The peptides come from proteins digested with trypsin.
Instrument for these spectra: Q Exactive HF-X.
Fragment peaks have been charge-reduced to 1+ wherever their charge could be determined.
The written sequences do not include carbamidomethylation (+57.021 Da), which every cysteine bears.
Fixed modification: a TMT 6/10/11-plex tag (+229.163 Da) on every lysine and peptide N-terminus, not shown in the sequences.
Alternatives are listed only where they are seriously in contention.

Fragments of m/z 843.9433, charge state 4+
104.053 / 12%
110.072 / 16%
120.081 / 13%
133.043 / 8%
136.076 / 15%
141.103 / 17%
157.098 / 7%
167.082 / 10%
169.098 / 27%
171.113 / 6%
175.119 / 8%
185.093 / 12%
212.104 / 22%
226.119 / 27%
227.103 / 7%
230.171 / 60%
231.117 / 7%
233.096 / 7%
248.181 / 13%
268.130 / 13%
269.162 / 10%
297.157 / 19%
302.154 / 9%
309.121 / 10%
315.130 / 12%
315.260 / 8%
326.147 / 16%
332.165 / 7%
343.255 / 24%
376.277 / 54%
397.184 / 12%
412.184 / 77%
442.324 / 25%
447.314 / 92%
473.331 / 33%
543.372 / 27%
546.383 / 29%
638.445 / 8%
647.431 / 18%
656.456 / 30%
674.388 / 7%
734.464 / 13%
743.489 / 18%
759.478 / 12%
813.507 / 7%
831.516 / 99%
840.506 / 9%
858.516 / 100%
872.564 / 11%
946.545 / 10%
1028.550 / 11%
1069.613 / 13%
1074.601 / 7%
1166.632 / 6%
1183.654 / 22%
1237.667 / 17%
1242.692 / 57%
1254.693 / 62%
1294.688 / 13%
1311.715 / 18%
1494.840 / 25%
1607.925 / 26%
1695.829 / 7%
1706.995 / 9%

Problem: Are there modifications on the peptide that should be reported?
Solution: No, none.

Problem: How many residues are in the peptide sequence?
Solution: Residue count: 30.

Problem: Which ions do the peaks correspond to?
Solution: {"376.277": "y1", "447.314": "y2", "546.383": "y3", "647.431": "y4", "734.464": "y5", "831.516": "y6", "946.545": "y7", "1074.601": "y9", "1242.692": "y11", "343.255": "b1", "442.324": "b2", "543.372": "b3", "656.456": "b4", "743.489": "b5", "858.516": "b6", "1069.613": "b8", "1183.654": "b9", "1254.693": "b10", "1311.715": "b11", "813.507": "y6-H2O", "1494.840": "y14-NH3", "638.445": "b4-H2O", "840.506": "b6-H2O", "1166.632": "b9-NH3", "1237.667": "b10-NH3", "1294.688": "b11-NH3", "315.260": "a1", "141.103": "internal PA-CO", "157.098": "internal PS-CO", "167.082": "internal PS-H2O", "169.098": "internal PA", "171.113": "internal VA", "185.093": "internal PS", "212.104": "internal PN", "226.119": "internal PAG", "231.117": "internal MV", "233.096": "internal TM", "297.157": "internal PAGA", "302.154": "internal MVA", "315.130": "internal AGAD", "326.147": "internal PNN", "332.165": "internal TMV", "397.184": "internal PNNA", "412.184": "internal PAGAD", "104.053": "M immonium", "133.043": "C(cam) immonium", "230.171": "whole tag"}

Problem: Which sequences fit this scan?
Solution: IVTISDPNNAGCSATMVAVPAGADPSTVAK
Assignment confidence: secure, 99%

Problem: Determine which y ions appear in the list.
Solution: y1, y2, y3, y4, y5, y6, y7, y9 and y11.

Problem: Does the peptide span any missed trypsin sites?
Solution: Zero missed sites.

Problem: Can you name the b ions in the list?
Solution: b1, b2, b3, b4, b5, b6, b8, b9, b10 and b11.

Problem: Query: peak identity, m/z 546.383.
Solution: m/z 546.383 is y3: the last 3 residues (VAK), charge 1+.